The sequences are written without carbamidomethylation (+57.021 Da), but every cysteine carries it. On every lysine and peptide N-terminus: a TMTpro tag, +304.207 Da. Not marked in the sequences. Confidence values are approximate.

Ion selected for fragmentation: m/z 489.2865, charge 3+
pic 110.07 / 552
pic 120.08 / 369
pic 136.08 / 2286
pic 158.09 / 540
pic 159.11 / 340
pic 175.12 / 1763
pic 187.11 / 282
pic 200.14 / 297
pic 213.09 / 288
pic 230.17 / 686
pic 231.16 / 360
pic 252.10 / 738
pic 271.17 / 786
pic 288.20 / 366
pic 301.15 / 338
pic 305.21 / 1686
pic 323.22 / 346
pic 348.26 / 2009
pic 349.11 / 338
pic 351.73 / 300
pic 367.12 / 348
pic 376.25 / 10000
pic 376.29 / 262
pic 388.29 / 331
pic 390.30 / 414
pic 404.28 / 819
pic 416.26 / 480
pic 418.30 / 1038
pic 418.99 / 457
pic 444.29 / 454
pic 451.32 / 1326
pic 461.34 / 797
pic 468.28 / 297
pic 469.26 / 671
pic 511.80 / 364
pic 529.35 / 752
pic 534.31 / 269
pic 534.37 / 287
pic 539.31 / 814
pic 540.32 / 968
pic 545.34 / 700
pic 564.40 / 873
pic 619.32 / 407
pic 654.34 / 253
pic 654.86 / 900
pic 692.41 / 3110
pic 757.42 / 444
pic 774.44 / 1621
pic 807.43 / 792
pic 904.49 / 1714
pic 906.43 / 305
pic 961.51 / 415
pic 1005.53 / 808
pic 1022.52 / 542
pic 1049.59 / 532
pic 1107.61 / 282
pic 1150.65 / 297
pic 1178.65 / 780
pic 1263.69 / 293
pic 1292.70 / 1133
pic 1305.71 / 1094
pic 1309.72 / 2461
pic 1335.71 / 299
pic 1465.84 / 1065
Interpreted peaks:
| m/z | ion |
|---|---|
| 175.12 | y_1 |
| 288.20 | y_2 |
| 416.26 | y_3 |
| 529.35 | y_4 |
| 692.41 | y_5 |
| 807.43 | y_6 |
| 904.49 | y_7 |
| 1005.53 | y_8 |
| 231.16 | b_1^2 |
| 774.44 | b_4 |
| 469.26 | b_5^2 |
| 1178.65 | b_7 |
| 158.09 | y_1-17 |
| 545.34 | b_2-17 |
| 757.42 | b_4-17 |
| 534.37 | a_2 |
| 1150.65 | a_7 |
| 1465.84 | parent |
| 136.08 | immonium Y |
| 305.21 | whole tag |
Peptide matches:
  RTPDYLQIR, firm
Precursor error: +0.2 ppm
Share of listed intensity explained: 36%
Bond coverage: 8 of 8
Source protein: Procollagen galactosyltransferase 2 (Colgalt2, Q6NVG7)
Residues: 213-221
Organism: Mus musculus
Neutral mass: 1464.838 Da

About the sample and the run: Origin (species): Mus musculus. Sample conditions: material: chondrocytes; extract: total protein (unenriched); fraction: 04. Cleaved with trypsin. Note that the instrument was Orbitrap Fusion Lumos.